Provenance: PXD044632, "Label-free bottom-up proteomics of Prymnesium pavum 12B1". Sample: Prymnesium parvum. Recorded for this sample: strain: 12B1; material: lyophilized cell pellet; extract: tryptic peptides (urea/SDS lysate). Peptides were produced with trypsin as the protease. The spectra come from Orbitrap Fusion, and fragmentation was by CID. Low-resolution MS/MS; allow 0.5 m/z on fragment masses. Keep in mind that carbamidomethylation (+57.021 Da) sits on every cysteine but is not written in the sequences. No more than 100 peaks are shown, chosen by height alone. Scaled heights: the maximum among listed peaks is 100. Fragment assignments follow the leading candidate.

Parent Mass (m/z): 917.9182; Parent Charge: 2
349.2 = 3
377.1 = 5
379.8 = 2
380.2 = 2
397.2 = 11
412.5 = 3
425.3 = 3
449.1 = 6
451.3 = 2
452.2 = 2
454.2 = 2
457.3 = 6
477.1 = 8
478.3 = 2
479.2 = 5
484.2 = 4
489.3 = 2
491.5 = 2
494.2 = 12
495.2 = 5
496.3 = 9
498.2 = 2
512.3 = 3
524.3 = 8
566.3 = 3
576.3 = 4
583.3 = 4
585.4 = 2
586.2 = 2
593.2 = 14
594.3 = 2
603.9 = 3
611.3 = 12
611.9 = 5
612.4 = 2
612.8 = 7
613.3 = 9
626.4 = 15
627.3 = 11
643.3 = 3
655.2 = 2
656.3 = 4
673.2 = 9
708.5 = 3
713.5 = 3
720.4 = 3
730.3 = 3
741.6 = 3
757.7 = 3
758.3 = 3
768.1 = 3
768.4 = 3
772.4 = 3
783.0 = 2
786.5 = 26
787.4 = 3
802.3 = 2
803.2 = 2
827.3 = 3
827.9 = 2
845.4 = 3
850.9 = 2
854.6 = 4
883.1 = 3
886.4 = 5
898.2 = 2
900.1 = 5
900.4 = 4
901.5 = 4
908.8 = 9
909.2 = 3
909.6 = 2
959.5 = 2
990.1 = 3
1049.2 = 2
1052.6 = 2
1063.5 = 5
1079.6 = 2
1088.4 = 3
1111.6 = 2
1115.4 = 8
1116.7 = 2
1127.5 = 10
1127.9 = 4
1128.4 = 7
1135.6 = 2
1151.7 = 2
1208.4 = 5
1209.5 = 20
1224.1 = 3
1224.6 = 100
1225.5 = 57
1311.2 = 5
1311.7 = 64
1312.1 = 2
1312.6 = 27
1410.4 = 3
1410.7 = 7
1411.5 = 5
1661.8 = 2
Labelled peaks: y5 = 457.3, y6 = 643.3, y7 = 772.4, y8 = 901.5, y8++ = 451.3, y10 = 1127.5, y11 = 1224.6, y11++ = 613.3, y12 = 1311.7, y12++ = 656.3, y13 = 1410.7, b4 = 425.3, b5 = 524.3, b6 = 611.3, b7 = 708.5, b10 = 1063.5, y6-NH3 = 626.4, b6-H2O = 593.2, a4 = 397.2, a5 = 496.3, a6 = 583.3, precursor-H2O++ = 908.8, y11 M+1 = 1225.5
Call: FGGYVSPPEEEWGGPAR (prob. 0.99)
Formula: C84H115N21O26
Precursor error: -5.6 ppm
Intensity explained: 52%
Cleavages seen: 8 of 16
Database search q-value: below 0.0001
Source protein: PPM-type phosphatase domain-containing protein (AB1Y20_010410, A0AB34IS29)
Position in protein: 233-249
Species: Prymnesium parvum
Observed mass: 1833.822 Da
Residues the ladder does not order: F1-Y4, P8-E9, G13-R17